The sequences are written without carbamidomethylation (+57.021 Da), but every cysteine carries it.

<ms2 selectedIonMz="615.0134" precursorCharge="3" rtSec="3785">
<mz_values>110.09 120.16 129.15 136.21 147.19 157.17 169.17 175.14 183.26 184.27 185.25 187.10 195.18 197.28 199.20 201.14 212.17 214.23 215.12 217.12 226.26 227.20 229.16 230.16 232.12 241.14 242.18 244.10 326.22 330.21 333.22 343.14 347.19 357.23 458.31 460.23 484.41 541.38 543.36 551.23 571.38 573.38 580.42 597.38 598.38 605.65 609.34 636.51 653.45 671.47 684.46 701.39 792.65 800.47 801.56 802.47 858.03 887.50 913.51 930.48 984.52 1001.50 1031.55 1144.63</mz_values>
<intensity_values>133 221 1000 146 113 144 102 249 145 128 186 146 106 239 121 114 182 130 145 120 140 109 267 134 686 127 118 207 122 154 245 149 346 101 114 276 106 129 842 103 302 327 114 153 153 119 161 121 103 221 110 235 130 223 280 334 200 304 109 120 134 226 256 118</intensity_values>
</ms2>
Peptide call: KIDVDKLTQTQLIN(deam)GR
Match confidence: very high
Modifications: deamidation on N14 | Molecular formula: C79H139N23O27 | Precursor mass error: -1.5 ppm | Share of listed intensity explained: 43% | Bond coverage: 14 of 15 | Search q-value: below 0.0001 | Measured neutral mass: 1842.018 Da | Order taken from the database: V4-D5
Fragment matches:
y1: 175.14
y2: 232.12
y3: 347.19
y4: 460.23
y5: 573.38
y6: 701.39
y7: 802.47
y8: 930.48
y9: 1031.55
y10: 1144.63
y14^2: 801.56
y15^2: 858.03
b3: 357.23
b5: 571.38
b8: 913.51
y1-H2O: 157.17
y2-NH3: 215.12
a2: 214.23
a5: 543.36
a6: 671.47
prec-H2O^3: 609.34

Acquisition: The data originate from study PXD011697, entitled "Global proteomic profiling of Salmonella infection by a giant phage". This one is from Salmonella phage SPN3US. Sample conditions: material: cells; medium: M9CA medium with glucose. The protease here was trypsin. Measurements were performed with Orbitrap Fusion Lumos as the instrument. Fragment masses are of low resolution, good to about 0.5 m/z.